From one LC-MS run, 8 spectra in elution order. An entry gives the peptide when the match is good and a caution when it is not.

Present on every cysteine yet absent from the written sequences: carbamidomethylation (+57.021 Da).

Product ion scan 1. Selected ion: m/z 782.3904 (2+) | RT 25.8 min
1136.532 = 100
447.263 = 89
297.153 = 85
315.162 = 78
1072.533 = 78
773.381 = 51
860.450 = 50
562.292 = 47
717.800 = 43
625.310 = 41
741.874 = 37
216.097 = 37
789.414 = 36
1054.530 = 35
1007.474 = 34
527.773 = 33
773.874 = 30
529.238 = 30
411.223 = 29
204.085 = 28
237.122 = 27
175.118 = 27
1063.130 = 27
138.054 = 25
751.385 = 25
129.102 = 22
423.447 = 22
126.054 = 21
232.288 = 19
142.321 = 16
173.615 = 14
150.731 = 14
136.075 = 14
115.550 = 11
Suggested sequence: QSVIEM[Oxidation]ANLDGSKR
Estimated confidence: 99%
Peak identities: 175.118 y1; 447.263 y4; 562.292 y5; 789.414 y7; 860.450 y8; 1007.474 y9; 1136.532 y10; 625.310 y11²⁺; 216.097 b2; 315.162 b3; 1072.533 y10-CH4SO; 297.153 b3-H2O; 411.223 b4-NH3; 773.381 precursor-H2O²⁺; 773.874 precursor-NH3²⁺

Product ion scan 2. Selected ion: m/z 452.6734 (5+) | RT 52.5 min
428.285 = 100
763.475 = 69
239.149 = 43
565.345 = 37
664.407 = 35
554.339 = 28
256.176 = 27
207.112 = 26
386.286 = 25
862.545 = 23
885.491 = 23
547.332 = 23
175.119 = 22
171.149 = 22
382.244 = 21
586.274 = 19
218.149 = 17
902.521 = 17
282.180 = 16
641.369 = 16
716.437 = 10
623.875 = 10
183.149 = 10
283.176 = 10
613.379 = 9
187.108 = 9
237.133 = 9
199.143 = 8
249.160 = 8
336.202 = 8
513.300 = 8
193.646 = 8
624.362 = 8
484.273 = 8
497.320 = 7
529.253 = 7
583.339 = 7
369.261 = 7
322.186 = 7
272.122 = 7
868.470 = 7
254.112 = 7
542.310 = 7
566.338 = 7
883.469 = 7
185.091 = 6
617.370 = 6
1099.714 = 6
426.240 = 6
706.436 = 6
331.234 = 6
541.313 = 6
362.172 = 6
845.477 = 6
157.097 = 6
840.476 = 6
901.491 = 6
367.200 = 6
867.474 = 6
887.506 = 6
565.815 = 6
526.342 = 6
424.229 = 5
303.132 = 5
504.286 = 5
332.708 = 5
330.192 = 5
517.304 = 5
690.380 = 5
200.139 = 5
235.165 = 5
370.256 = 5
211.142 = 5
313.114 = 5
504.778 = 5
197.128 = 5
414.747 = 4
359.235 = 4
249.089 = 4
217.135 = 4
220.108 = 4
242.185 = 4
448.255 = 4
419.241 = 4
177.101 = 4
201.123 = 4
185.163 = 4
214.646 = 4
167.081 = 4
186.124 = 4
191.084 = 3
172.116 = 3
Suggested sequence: VRLQGSMLKPSSLVVVHPLAK
Estimated confidence: 99%
Peak identities: 218.149 y2; 331.234 y3; 428.285 y4; 214.646 y4²⁺; 565.345 y5; 283.176 y5²⁺; 664.407 y6; 332.708 y6²⁺; 763.475 y7; 382.244 y7²⁺; 862.545 y8; 623.875 y12²⁺; 256.176 b2; 369.261 b3; 497.320 b4; 249.160 b4²⁺; 554.339 b5; 641.369 b6; 885.491 b8; 200.139 y2-H2O; 201.123 y2-NH3; 566.338 y11-H2O²⁺; 239.149 b2-NH3; 867.474 b8-H2O; 868.470 b8-NH3; 526.342 a5; 613.379 a6; 157.097 PS-CO internal; 167.081 PS-H2O internal; 171.149 VV-CO internal; 183.149 PL-CO internal; 185.091 PS internal; 199.143 VV internal; 211.142 PL internal; 237.133 VH internal; 242.185 LK internal; 254.112 PSS-H2O internal; 272.122 PSS internal; 282.180 PLA internal; 336.202 VVH internal; 419.241 HPLA internal; 484.273 PSSLV internal; 583.339 PSSLVV internal

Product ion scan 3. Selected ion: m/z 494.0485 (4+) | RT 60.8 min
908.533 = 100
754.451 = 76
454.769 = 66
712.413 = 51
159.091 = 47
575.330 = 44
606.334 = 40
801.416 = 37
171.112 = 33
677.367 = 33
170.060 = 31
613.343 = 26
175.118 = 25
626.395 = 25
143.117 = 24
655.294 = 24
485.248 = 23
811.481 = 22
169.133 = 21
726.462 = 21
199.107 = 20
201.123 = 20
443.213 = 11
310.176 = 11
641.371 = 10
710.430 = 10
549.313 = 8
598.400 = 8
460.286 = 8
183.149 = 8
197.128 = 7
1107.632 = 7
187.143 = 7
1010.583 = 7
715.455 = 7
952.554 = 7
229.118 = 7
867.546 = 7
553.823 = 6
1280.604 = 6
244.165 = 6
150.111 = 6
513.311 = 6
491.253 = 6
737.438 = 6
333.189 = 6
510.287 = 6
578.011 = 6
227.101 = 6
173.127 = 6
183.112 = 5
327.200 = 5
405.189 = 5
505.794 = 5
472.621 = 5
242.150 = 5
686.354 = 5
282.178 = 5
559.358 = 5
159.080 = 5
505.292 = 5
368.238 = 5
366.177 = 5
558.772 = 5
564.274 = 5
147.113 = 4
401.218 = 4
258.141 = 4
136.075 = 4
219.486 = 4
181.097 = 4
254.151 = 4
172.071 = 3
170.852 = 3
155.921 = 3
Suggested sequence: LQVRVTGIPTPVVKFYR
Estimated confidence: 99%
Peak identities: 175.118 y1; 485.248 y3; 613.343 y4; 712.413 y5; 811.481 y6; 908.533 y7; 454.769 y7²⁺; 505.292 y8²⁺; 553.823 y9²⁺; 578.011 y15³⁺; 242.150 b2; 754.451 b7; 867.546 b8; 726.462 a7; 136.075 Y immonium; 505.794 y8²⁺ iso1

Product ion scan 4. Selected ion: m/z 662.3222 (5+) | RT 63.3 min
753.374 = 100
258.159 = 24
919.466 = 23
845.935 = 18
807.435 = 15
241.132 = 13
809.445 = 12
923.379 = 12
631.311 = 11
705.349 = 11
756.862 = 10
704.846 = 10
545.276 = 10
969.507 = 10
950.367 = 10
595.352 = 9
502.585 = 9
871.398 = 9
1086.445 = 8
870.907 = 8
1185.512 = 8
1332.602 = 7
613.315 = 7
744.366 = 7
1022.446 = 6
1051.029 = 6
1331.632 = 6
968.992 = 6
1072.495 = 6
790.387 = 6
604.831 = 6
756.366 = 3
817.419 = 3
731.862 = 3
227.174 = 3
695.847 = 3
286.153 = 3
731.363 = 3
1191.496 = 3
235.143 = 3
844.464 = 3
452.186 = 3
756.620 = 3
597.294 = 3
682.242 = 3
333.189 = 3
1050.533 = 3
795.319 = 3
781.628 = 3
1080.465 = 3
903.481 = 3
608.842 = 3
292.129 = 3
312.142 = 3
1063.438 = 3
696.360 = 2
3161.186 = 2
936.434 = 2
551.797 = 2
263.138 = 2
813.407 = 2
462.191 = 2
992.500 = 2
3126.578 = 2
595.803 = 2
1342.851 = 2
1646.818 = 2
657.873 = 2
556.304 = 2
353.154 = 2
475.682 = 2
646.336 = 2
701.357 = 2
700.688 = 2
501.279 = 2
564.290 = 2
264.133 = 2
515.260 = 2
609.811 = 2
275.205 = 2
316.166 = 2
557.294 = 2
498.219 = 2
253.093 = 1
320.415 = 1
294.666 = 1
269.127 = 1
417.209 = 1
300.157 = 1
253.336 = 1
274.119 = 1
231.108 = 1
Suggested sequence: WVGADHADDIQYVFGKPFATPTGYRPQDR
Estimated confidence: 99%
Peak identities: 515.260 y4; 992.500 y8; 545.276 y9²⁺; 595.803 y10²⁺; 631.311 y11²⁺; 704.846 y12²⁺; 753.374 y13²⁺; 502.585 y13³⁺; 817.419 y14²⁺; 845.935 y15²⁺; 564.290 y15³⁺; 919.466 y16²⁺; 613.315 y16³⁺; 968.992 y17²⁺; 646.336 y17³⁺; 1050.533 y18²⁺; 700.688 y18³⁺; 286.153 b2; 1080.465 b10; 498.219 y4-NH3; 1072.495 y9-NH3; 695.847 y12-H2O²⁺; 744.366 y13-H2O²⁺; 1191.496 b11-NH3; 258.159 a2; 235.143 YV-CO internal; 253.093 DH internal; 263.138 YV internal; 264.133 QY-CO internal; 292.129 QY internal; 316.166 PFA internal; 333.189 FGK internal; 417.209 PFAT internal; 705.349 y12²⁺ iso1; 1051.029 y18²⁺ iso1

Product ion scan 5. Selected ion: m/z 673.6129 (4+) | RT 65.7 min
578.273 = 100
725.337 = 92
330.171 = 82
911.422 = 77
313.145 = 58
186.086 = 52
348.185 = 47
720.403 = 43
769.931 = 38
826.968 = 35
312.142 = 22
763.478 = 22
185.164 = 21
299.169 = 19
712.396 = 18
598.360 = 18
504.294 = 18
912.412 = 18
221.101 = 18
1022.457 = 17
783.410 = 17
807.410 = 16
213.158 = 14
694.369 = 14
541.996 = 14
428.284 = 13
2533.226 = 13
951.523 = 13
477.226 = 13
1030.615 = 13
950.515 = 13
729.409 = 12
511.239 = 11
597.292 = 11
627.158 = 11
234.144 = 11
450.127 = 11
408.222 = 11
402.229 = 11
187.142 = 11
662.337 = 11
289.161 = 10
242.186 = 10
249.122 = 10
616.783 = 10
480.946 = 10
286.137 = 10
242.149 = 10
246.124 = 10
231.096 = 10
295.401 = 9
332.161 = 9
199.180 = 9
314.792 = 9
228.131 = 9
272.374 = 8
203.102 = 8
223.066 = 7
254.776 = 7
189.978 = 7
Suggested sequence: ANIKWVKENKEVVLQWFTENSK at M+1
Estimated confidence: 90%
Peak identities: 234.144 y2; 348.185 y3; 477.226 y4; 578.273 y5; 725.337 y6; 911.422 y7; 186.086 b2; 299.169 b3; 720.403 b12²⁺; 769.931 b13²⁺; 330.171 y3-H2O; 1022.457 y8-NH3; 511.239 y8-H2O²⁺; 951.523 b8-H2O; 185.164 VL-CO internal; 203.102 TE-CO internal; 213.158 VL internal; 228.131 NI internal; 231.096 TE internal; 242.149 LQ internal; 242.186 IK internal; 249.122 FT internal

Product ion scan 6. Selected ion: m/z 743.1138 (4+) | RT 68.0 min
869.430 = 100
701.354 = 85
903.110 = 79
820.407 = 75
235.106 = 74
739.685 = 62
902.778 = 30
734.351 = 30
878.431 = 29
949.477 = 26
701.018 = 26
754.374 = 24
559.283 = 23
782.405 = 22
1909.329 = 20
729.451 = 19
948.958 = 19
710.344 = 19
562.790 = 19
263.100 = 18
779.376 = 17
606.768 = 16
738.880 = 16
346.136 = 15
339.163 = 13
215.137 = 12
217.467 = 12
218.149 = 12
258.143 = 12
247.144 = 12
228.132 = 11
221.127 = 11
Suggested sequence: DFTFNKDGFRDFPAMVQELHQGGRR at M+1
Estimated confidence: 60%
Peak identities: 701.018 y18³⁺; 902.778 y23³⁺; 263.100 b2; 346.136 b3-H2O; 235.106 a2; 701.354 y18³⁺ iso1; 903.110 y23³⁺ iso1

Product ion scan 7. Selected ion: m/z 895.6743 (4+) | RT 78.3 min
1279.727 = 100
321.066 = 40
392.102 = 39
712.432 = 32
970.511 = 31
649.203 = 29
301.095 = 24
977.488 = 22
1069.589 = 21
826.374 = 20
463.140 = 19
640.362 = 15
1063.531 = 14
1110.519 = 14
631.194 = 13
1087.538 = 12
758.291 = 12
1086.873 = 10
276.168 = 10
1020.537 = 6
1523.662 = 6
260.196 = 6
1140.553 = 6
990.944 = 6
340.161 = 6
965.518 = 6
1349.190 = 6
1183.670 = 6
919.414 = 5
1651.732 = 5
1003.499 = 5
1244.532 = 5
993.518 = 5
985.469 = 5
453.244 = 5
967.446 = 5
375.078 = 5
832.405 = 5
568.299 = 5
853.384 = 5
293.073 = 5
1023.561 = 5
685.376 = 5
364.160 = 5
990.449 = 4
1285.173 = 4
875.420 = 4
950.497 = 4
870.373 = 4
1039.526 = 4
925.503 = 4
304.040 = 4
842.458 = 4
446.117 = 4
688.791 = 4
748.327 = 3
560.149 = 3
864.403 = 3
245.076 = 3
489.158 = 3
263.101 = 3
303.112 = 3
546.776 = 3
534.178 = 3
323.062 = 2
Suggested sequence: CCAAADPHECYAKVFDEFKPLVEEPQNLIK at M+1
Estimated confidence: 90%
Peak identities: 260.196 y2; 712.432 y6; 970.511 y8; 1069.589 y9; 1279.727 y11; 640.362 y11²⁺; 842.458 y14²⁺; 977.488 y24³⁺; 1039.526 y26³⁺; 1086.873 y28³⁺; 321.066 b2; 392.102 b3; 463.140 b4; 534.178 b5; 649.203 b6; 870.373 b22³⁺; 631.194 b6-H2O; 1651.732 b28-NH3²⁺; 293.073 a2; 245.076 DE internal; 263.101 FD internal; 276.168 FK internal; 303.112 CAA internal; 340.161 PQN internal; 364.160 PHE internal; 453.244 PQNL internal; 758.291 PHECYA internal

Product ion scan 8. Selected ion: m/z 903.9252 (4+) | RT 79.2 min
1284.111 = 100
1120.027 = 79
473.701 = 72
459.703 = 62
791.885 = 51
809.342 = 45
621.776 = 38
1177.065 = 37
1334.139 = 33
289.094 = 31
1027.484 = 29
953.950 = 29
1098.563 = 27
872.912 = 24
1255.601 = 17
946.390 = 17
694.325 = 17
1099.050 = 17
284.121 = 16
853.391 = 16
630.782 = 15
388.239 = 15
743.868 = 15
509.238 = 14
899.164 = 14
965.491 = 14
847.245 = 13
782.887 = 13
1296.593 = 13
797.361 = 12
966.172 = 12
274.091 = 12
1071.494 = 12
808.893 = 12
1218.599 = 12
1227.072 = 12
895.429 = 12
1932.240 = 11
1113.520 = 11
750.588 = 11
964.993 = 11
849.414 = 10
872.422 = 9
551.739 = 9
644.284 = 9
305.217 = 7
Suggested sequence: DTDRFSSHVGGTLGQFYQEVLWGSPAASDDGRR at M+1
Estimated confidence: 90%
Peak identities: 388.239 y3; 694.325 y13²⁺; 743.868 y14²⁺; 872.422 y16²⁺; 953.950 y17²⁺; 1027.484 y18²⁺; 1120.027 y20²⁺; 1227.072 y22²⁺; 1255.601 y23²⁺; 1284.111 y24²⁺; 809.342 b7; 946.390 b8; 473.701 b8²⁺; 551.739 b10²⁺; 630.782 b12²⁺; 853.391 b16²⁺; 1071.494 y11-NH3; 1218.599 y22-NH3²⁺; 621.776 b12-H2O²⁺; 899.164 precursor-H2O⁴⁺

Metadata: The material is from Homo sapiens. Sample details: material: urine; method: MStern blot, Q Exactive, 75 min gradient, DDA. The digest was prepared with trypsin. Frag. method: HCD.